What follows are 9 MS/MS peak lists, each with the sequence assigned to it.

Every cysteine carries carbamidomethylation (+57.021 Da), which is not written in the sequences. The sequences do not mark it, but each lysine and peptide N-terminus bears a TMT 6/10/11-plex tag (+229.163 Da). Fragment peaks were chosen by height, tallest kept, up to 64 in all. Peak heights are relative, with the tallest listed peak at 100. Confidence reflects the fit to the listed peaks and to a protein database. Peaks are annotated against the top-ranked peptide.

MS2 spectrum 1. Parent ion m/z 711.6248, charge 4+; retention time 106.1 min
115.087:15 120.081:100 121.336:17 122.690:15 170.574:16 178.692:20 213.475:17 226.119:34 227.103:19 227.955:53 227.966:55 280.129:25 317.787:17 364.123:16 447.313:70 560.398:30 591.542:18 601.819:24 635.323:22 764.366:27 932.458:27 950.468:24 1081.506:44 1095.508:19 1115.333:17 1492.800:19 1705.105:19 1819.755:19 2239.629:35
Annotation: 120.08 immonium F, 226.12 internal PQ, 447.31 y2, 560.40 y3, 635.32 b3, 764.37 b4, 932.46 b6-H2O, 950.47 b6, 1081.51 b7
Leading candidate: EFEEVSMFLPQVESSVTDLAK 90%
Mass error: -0.5 ppm
Residues whose order the peaks leave open: E1-E3, V5-S6, F8-D18, A20-K21

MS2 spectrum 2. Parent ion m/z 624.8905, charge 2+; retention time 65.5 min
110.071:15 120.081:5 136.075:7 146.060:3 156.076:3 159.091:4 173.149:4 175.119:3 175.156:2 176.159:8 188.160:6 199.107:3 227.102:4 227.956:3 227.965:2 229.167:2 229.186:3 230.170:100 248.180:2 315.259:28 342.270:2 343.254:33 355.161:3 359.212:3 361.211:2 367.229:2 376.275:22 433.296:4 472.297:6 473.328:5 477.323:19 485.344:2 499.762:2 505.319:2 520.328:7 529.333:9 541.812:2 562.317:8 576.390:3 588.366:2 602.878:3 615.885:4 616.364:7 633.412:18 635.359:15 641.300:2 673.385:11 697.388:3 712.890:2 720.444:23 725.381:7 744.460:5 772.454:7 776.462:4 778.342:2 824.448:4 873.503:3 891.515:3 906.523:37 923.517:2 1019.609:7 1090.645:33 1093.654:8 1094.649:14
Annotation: 159.09 immonium W, 230.17 tag ion, 315.26 a1, 343.25 b1, 376.28 y1, 477.32 y2, 529.33 b2, 576.39 y3, 588.37 a3, 615.89 prec-H2O++, 616.36 b3, 633.41 y4, 673.39 b4, 720.44 y5, 744.46 a5, 772.45 b5, 873.50 b6, 906.52 y6
Leading candidate: IWSGVTK 99%
Mass error: +1.7 ppm
Residues whose order the peaks leave open: none

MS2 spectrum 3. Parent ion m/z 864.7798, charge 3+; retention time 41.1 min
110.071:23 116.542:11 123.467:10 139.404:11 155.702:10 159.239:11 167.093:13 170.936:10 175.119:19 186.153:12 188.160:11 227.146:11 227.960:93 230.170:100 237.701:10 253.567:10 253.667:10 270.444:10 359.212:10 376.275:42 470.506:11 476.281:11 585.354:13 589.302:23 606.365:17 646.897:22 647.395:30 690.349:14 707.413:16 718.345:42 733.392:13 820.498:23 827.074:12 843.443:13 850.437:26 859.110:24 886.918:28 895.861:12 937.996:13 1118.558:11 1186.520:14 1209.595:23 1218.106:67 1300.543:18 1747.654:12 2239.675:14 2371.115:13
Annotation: 110.07 immonium H, 230.17 tag ion, 359.21 b1, 376.28 y1, 589.30 b3, 606.37 y3, 646.90 y7++, 647.40 y7++ isotope, 690.35 a4, 707.41 y4, 718.35 b4, 820.50 y5, 859.11 prec-NH3+++, 886.92 b11++, 938.00 y12++, 1300.54 b9
Leading candidate: ETEEHSENDKDLTTEK 99%
Mass error: +0.2 ppm
Residues whose order the peaks leave open: T2-E3, H5-D9, K10-D11, T14-E15

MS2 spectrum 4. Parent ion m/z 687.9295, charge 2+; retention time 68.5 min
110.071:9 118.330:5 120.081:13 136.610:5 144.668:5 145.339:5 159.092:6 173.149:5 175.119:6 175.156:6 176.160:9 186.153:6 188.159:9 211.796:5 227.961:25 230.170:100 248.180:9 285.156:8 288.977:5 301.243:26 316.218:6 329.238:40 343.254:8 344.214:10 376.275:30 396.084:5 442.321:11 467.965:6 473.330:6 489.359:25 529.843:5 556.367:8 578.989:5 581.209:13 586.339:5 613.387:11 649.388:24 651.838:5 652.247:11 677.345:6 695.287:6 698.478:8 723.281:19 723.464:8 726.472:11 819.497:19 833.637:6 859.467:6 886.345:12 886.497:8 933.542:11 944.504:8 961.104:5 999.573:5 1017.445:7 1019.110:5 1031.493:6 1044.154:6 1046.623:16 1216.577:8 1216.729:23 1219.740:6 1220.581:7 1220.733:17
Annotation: 230.17 tag ion, 285.16 internal ING, 301.24 a1, 329.24 b1, 376.28 y1, 442.32 b2, 489.36 y2, 556.37 b3, 613.39 b4, 649.39 y3, 698.48 a5, 726.47 b5, 819.50 y5, 886.50 b6, 933.54 y6, 999.57 b7, 1046.62 y7
Leading candidate: VINGICLK 99%
Mass error: -1.9 ppm
Residues whose order the peaks leave open: none

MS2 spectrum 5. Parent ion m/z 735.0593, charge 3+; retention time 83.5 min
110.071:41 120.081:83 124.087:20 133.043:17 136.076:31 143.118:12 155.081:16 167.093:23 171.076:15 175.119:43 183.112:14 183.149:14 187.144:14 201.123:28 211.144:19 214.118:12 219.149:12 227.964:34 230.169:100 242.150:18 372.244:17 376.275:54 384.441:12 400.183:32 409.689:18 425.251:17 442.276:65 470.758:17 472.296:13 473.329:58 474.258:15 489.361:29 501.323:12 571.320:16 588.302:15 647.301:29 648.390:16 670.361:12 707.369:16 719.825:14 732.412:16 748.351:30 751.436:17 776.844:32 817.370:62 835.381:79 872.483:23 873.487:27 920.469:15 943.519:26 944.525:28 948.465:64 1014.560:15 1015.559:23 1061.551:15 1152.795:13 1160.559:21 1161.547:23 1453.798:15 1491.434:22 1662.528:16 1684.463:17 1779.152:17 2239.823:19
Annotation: 133.04 immonium C(cam), 175.12 y1, 230.17 tag ion, 372.24 b2, 425.25 y4-NH3, 442.28 y4, 571.32 y5, 647.30 b4, 748.35 b5, 817.37 b6-H2O, 835.38 b6, 872.48 y8, 920.47 a7, 943.52 y9, 944.53 y9 isotope, 948.47 b7, 1014.56 y10, 1061.55 b8
Leading candidate: AACDTSLLQAATSLEPIGR 99%
Mass error: +2.0 ppm
Residues whose order the peaks leave open: A1-A2, C3-D4, T12-L14, P16-G18

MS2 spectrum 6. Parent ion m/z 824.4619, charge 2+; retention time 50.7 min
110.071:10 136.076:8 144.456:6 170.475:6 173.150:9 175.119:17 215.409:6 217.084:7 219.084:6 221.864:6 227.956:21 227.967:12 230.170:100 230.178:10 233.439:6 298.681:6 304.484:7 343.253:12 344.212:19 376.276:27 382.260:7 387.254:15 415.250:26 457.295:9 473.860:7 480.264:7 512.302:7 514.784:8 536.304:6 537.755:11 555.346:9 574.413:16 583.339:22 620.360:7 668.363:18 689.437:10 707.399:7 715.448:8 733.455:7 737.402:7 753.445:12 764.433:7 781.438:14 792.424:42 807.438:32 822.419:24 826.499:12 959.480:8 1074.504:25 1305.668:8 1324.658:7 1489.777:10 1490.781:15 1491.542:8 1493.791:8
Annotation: 110.07 immonium H, 136.08 immonium Y, 230.17 tag ion, 343.25 b1, 376.28 y1, 457.30 b2, 514.78 y7++, 537.76 b7++, 574.41 y3, 620.36 b3, 689.44 y4, 707.40 b4, 822.42 b5, 826.50 y5, 959.48 b6, 1074.50 b7, 1305.67 y9
Leading candidate: LNYSDHDVVK 99%
Mass error: +3.6 ppm
Residues whose order the peaks leave open: none

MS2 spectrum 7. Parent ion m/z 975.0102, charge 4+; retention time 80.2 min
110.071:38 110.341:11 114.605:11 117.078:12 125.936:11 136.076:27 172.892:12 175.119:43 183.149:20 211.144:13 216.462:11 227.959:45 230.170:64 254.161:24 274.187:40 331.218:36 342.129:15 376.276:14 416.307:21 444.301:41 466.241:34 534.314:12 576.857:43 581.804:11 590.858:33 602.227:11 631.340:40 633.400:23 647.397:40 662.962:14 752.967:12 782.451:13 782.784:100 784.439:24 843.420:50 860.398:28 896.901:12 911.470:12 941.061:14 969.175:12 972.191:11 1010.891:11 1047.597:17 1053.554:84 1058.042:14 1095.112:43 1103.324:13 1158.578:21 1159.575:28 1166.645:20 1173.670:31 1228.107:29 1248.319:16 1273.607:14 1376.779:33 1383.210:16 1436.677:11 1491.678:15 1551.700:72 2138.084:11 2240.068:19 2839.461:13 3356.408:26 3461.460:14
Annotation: 136.08 immonium Y, 175.12 y1, 183.15 internal LP-CO, 211.14 internal LP, 230.17 tag ion, 254.16 internal PR, 274.19 y2, 331.22 b1, 342.13 internal PDE, 416.31 a2, 444.30 b2, 466.24 internal DPRP, 631.34 y5, 782.78 y18+++, 784.44 b5, 843.42 y7, 941.06 y14++, 1053.55 y9, 1158.58 b9, 1159.58 b9 isotope, 1166.65 y10, 1173.67 y18++, 1273.61 b10, 1376.78 y12, 1436.68 b11, 1551.70 b12
Leading candidate: TLPQDTSADDYDPRPDFKPIIPLPDEVEVR 99%
Mass error: -3.4 ppm
Residues whose order the peaks leave open: P3-D5, T6-D9, P13-D16, F17-K18, P19-I20, P22-L23, P24-D25, E26-E28

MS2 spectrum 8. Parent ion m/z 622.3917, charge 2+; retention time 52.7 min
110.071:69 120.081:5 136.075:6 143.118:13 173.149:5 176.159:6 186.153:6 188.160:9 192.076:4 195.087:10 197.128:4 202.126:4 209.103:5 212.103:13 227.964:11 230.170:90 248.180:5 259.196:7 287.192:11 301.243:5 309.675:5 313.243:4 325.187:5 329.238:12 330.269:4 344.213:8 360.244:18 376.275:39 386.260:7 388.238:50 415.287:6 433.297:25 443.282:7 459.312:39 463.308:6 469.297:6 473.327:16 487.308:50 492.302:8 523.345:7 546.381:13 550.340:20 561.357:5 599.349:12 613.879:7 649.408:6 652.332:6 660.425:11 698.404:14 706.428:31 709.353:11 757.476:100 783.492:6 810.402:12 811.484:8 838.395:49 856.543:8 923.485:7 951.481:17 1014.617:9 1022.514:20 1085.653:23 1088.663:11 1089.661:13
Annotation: 230.17 tag ion, 259.20 a1, 287.19 b1, 325.19 internal PNL, 360.24 a2, 376.28 y1, 388.24 b2, 415.29 y2-H2O, 433.30 y2, 459.31 a3, 469.30 b3-H2O, 487.31 b3, 546.38 y3, 613.88 prec-NH3++, 660.43 y4, 698.40 b5, 757.48 y5, 783.49 a6, 811.48 b6, 856.54 y6
Leading candidate: GTVPNLGK 99%
Mass error: -1.1 ppm
Residues whose order the peaks leave open: none

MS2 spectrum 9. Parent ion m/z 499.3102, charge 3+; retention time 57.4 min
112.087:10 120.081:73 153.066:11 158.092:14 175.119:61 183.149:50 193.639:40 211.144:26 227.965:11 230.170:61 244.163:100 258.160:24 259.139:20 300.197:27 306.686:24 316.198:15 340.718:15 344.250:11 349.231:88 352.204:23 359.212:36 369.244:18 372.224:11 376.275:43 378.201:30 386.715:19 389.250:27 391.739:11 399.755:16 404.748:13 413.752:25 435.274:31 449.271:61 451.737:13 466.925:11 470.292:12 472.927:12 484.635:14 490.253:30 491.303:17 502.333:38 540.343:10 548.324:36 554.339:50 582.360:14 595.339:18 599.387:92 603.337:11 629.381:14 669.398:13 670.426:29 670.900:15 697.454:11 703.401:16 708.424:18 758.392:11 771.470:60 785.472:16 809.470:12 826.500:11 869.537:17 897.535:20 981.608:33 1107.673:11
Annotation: 112.09 immonium R-NH3, 158.09 y1-NH3, 175.12 y1, 183.15 internal PI-CO, 193.64 b1++, 211.14 internal PI, 230.17 tag ion, 258.16 b2++, 259.14 y2-NH3, 300.20 y5++, 306.69 b3++, 372.22 y3-NH3, 389.25 y3, 404.75 b5-H2O++, 413.75 b5++, 449.27 b6++, 491.30 y9++, 502.33 y4, 554.34 b8++, 582.36 y5-NH3, 595.34 b3-NH3, 599.39 y5, 670.43 y6, 708.42 b4-NH3, 771.47 y7, 809.47 b5-NH3, 826.50 b5, 869.54 a6, 897.54 b6, 981.61 y9, 1107.67 b8
Leading candidate: REPITAPLLTR 99%
Mass error: +0.2 ppm
Residues whose order the peaks leave open: L9-T10

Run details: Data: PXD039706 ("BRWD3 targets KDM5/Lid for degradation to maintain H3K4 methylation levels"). Sampled organism(s): Drosophila melanogaster. The study asks how the Cul4-DDB1 substrate receptor BRWD3 controls H3K4 methylation in Drosophila. Anti-HA immunoprecipitates from embryos expressing BRWD3-HA and from Oregon-R control embryos (three biological replicates each) were TMT-labelled, pooled and analysed together to find BRWD3 interactors. Enzymatic digestion was performed using trypsin. Run on Orbitrap Fusion, fragmented with HCD.